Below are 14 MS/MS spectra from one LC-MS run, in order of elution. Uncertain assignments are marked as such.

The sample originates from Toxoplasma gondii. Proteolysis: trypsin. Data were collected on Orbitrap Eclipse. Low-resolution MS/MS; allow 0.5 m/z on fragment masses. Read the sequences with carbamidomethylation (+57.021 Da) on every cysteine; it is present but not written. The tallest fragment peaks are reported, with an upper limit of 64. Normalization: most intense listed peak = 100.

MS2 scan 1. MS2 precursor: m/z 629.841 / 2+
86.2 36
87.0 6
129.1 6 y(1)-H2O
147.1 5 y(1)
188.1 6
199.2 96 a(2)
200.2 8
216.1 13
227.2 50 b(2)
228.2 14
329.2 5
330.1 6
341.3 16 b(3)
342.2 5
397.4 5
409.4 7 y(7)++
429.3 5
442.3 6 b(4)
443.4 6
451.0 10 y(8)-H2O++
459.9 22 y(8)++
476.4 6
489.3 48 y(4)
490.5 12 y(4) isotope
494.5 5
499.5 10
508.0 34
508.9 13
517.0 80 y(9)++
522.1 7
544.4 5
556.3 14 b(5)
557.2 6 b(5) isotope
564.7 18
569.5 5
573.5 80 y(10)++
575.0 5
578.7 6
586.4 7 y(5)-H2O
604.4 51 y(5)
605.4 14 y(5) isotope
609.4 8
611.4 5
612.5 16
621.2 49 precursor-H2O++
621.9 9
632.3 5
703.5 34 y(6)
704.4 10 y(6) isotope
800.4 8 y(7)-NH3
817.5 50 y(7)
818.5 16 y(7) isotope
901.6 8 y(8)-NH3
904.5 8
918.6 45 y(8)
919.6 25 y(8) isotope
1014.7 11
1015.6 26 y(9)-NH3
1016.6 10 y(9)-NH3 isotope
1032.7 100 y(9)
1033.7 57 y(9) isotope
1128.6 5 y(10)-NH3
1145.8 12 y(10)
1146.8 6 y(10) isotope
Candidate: ILNTNVDGREK - 99%
Molecular formula: C52H91N17O19 | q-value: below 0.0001

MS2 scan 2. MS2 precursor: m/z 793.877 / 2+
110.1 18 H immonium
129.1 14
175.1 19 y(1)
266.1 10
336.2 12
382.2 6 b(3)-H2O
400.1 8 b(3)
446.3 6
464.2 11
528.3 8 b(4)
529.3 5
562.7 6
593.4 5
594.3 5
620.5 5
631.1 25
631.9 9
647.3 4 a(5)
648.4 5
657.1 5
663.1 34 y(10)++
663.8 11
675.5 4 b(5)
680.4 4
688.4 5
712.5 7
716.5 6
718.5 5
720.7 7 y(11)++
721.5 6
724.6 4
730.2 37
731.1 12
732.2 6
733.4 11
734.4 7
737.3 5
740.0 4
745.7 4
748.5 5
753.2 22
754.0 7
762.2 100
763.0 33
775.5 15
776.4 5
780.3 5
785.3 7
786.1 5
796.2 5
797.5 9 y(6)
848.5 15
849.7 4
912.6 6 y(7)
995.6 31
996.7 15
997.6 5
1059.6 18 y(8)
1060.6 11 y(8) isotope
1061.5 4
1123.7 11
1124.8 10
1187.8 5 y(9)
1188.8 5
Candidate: M[Oxidation]DHKFDLM[Oxidation]YAKR - 99%
Molecular formula: C69H107N19O20S2 | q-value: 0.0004

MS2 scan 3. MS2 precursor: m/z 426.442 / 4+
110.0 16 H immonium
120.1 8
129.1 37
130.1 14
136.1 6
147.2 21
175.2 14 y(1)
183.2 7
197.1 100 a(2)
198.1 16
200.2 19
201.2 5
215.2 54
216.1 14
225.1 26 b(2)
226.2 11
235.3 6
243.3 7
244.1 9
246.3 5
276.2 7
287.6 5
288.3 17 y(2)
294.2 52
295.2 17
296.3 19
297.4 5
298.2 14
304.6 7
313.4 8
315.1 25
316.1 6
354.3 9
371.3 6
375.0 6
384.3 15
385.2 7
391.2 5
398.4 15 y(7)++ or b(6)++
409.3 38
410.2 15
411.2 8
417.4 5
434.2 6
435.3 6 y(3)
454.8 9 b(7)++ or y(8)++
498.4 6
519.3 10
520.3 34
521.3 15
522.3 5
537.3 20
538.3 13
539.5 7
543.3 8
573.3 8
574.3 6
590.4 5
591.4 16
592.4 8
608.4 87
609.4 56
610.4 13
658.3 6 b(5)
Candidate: SHCLCHLSTGDM[Oxidation]LR - 99%
Molecular formula: C67H111N23O23S3 | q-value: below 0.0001

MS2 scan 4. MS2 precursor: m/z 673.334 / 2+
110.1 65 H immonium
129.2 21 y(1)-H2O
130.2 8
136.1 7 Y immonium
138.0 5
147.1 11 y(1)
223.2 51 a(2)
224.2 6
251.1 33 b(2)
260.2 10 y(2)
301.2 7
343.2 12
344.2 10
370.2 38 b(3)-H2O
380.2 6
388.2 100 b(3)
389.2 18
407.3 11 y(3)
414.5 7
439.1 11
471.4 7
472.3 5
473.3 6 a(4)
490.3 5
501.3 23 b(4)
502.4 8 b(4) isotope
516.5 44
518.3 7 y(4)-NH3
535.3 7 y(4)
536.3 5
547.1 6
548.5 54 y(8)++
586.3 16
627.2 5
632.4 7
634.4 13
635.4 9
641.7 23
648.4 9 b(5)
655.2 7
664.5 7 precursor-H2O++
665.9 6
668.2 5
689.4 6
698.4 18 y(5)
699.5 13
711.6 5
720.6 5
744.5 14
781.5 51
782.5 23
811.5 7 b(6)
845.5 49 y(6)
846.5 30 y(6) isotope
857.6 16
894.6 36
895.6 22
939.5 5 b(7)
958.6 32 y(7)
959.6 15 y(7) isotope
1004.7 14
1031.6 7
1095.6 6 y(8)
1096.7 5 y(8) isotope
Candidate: SYHIFYQM[Oxidation]IK - 99%
Molecular formula: C64H92N14O16S | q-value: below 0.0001

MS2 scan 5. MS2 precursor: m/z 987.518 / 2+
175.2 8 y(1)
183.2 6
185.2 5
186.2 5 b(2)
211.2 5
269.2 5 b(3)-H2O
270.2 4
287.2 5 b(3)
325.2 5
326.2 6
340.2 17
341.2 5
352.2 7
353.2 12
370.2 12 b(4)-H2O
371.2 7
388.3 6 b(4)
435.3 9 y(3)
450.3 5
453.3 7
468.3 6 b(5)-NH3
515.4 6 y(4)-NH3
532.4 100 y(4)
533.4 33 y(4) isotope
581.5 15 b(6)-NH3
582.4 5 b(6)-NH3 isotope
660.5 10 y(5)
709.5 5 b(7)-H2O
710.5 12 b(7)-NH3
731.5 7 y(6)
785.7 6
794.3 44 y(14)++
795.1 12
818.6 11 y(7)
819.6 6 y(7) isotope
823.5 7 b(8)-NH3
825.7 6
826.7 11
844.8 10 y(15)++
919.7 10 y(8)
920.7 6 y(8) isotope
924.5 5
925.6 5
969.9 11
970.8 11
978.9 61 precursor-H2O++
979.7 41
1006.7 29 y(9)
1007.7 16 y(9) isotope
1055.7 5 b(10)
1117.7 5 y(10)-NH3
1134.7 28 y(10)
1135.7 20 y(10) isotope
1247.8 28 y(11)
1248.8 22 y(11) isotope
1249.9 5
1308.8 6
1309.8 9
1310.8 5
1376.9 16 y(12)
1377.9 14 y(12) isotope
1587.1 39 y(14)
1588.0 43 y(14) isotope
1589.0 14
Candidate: QGTTPLELQSTSAKPPYR - 99%
Molecular formula: C86H140N24O29 | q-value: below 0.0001

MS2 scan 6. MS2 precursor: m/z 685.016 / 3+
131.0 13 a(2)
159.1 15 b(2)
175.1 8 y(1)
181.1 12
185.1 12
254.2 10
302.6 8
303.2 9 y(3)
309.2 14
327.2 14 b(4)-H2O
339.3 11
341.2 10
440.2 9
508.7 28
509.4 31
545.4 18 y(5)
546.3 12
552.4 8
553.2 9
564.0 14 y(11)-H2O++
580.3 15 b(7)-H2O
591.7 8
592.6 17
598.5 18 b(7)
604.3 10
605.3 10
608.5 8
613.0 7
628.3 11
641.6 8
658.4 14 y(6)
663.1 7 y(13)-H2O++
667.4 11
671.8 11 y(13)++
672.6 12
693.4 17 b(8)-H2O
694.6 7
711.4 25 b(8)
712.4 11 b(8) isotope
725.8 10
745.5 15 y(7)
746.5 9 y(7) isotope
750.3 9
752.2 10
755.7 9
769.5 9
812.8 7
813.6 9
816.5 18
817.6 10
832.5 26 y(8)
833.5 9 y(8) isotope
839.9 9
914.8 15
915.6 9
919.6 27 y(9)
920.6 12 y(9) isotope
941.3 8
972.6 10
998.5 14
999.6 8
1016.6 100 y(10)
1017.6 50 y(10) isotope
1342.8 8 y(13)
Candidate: SAADGPVLPTQPSSSLNQGAR - 99%
Molecular formula: C85H141N27O32 | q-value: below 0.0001

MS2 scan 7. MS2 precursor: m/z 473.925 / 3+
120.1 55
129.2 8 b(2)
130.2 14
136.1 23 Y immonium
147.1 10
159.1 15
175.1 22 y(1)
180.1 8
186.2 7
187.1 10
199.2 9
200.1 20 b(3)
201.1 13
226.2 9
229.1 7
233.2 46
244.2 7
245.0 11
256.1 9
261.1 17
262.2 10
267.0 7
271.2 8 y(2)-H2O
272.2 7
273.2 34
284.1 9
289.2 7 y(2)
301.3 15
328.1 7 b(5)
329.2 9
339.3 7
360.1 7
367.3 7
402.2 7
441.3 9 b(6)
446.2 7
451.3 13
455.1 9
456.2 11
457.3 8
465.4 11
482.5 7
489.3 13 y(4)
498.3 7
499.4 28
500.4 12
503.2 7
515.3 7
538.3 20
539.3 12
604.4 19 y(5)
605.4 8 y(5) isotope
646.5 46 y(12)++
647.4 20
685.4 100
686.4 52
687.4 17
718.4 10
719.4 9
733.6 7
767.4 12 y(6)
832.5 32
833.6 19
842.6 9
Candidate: GAAGALLVYDISNR - 98%
Molecular formula: C62H102N18O20 | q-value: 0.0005

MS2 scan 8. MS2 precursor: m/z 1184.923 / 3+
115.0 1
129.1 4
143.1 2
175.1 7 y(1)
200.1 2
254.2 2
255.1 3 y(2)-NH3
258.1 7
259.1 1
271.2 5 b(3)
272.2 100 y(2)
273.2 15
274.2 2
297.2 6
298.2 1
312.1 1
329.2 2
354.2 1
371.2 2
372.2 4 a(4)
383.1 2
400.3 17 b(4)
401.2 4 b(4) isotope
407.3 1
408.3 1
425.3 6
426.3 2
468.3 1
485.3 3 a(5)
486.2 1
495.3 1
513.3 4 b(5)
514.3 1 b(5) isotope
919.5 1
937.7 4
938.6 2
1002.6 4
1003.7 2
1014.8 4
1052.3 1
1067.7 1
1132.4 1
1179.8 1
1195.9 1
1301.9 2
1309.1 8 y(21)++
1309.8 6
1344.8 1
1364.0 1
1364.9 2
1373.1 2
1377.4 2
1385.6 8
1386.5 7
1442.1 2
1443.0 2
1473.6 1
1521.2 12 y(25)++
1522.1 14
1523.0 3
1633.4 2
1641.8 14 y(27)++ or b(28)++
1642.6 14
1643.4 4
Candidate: AAQEIPAKQPEEEEEEETQIPLRYPLFDPR - 90%
Molecular formula: C157H242N40O54 | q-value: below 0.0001

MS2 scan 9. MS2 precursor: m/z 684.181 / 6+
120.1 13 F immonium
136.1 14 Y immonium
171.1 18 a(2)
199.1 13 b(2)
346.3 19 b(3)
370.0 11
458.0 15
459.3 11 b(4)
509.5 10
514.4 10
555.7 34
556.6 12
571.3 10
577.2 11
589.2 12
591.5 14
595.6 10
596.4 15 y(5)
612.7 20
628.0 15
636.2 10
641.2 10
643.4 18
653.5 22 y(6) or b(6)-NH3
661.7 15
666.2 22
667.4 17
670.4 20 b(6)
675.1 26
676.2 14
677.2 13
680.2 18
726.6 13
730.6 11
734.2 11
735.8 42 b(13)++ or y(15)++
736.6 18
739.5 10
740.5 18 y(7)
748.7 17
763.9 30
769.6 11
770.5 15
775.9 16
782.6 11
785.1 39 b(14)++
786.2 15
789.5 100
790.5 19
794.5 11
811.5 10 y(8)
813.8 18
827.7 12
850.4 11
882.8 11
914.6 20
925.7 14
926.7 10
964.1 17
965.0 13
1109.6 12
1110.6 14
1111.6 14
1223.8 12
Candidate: VVFLPNYNVSHAQVIIPASDLSQHISTAGTEASGTSNM[Oxidation]K - 90%
Molecular formula: C178H283N49O60S | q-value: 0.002

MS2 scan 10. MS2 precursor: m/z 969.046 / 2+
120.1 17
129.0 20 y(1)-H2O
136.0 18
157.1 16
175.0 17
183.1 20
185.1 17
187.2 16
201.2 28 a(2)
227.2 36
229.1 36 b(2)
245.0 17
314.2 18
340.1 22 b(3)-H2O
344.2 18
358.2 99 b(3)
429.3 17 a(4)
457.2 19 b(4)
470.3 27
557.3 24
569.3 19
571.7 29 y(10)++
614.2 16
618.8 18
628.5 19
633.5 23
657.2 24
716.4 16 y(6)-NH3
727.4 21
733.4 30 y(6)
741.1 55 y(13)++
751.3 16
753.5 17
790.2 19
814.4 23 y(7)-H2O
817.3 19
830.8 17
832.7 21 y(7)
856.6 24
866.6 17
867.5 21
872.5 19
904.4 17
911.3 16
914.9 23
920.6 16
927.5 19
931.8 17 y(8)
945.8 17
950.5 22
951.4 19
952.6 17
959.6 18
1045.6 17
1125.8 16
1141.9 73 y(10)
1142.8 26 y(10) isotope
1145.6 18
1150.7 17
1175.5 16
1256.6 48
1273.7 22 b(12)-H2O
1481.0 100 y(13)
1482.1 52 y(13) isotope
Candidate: IDEVPELPLVVSEKLEK - 90%
Molecular formula: C88H149N19O29 | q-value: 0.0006

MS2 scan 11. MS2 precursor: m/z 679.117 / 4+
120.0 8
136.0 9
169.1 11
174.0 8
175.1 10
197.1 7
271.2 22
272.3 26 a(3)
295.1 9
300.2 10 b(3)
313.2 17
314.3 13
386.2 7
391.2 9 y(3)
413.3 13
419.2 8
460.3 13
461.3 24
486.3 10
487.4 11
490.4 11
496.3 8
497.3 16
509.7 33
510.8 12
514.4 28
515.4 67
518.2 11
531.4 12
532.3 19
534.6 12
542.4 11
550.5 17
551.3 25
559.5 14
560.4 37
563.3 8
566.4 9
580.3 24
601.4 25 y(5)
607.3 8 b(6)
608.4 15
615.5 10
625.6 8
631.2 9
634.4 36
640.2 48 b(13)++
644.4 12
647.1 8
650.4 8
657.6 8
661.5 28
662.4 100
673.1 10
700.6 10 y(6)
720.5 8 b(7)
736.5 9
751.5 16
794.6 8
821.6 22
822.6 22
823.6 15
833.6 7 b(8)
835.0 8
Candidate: LDAGHIILATGSEASPLPGNVVPIDEK - 90%
Molecular formula: C120H197N31O40 | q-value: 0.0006

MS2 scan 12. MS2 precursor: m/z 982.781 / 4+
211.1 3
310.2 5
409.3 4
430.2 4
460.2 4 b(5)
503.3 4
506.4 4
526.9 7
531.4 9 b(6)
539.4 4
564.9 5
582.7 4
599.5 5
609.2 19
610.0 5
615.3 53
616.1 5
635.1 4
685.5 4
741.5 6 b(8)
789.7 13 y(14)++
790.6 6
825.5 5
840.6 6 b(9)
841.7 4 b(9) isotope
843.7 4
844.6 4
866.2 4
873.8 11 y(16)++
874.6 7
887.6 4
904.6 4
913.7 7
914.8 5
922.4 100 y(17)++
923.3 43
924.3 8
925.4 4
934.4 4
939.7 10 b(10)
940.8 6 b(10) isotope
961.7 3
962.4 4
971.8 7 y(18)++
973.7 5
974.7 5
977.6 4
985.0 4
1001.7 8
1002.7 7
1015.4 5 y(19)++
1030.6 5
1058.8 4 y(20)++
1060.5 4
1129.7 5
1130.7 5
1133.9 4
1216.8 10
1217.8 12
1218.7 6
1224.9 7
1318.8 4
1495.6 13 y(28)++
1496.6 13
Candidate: FGLAAAPLVVPANFLSEDSSVPPAPPPHSFVPPRPPPR - 90%
Molecular formula: C185H279N47O48 | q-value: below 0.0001

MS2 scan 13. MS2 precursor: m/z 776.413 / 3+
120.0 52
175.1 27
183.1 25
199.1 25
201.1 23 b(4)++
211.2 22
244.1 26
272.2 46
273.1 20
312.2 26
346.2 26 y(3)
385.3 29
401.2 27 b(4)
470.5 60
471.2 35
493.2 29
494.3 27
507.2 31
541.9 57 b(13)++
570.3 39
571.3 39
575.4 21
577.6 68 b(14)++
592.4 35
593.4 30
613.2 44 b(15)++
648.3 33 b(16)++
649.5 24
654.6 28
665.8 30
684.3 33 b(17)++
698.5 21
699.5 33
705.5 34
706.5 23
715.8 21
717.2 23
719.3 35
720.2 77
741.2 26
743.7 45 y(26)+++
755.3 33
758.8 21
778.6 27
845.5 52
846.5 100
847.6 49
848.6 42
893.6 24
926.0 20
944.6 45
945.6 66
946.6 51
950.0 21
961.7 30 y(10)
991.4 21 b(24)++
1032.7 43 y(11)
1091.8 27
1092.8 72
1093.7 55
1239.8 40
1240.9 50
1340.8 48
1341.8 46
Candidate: VPGM[Oxidation]SPAAAAAAAAAAALAAAAM[Oxidation]AAKK - 60% or other - 40%

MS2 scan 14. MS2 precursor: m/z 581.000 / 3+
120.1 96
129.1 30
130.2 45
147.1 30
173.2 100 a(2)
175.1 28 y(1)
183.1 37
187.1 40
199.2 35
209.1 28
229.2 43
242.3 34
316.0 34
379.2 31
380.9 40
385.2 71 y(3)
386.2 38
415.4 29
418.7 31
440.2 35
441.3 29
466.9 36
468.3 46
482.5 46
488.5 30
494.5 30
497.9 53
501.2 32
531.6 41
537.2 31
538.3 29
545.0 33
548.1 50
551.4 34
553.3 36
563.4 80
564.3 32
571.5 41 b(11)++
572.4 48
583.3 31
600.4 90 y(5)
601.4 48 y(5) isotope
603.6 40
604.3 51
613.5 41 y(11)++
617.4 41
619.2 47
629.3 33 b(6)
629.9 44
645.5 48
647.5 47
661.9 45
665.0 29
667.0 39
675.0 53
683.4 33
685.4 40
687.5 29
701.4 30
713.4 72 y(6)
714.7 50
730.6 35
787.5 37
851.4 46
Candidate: SLSDLLQASLLSQPLR - 90%
Molecular formula: C76H133N21O25 | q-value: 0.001